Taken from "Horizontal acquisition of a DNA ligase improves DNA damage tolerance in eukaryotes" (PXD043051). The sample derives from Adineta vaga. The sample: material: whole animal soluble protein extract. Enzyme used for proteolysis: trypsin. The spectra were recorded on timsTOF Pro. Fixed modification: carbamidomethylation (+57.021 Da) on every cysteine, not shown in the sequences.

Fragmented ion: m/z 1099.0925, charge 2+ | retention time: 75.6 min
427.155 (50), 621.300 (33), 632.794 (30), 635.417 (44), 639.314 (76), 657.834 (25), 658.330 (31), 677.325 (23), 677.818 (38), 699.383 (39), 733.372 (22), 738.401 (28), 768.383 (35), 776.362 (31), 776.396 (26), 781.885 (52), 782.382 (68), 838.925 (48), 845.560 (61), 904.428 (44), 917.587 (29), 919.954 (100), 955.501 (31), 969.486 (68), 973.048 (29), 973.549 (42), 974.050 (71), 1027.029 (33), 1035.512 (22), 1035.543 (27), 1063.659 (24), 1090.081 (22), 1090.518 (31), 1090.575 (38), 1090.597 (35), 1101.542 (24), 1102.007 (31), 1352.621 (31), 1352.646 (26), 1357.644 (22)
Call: HDSSIVHQETFAPILYVLK
Estimated confidence: high
Also possible: none found
Modifications: none | Chemical formula: C102H157N25O29 | Calculated monoisotopic mass: 2196.1579 Da | Cleavages seen: 10 of 18 | Precursor neutral mass: 2196.170 Da | Residues the ladder does not order: H1-D2, I5-V6, E9-T10, F11-A12, P13-I14, L15-Y16, L18-K19
Interpreted peaks: y5 (635.417) | y7 (845.560) | y9 (1063.659) | y17++ (973.048) | b4 (427.155) | b6 (639.314) | b7 (776.362) | b8 (904.428) | b12 (1352.621) | b14++ (781.885) | b16++ (919.954) | b17++ (969.486) | b6-H2O (621.300) | b11-NH3++ (632.794) | prec-H2O++ (1090.081) | prec-NH3++ (1090.575) | b14++ 13C (782.382) | y17++ 13C (973.549) | y17++ 13C2 (974.050)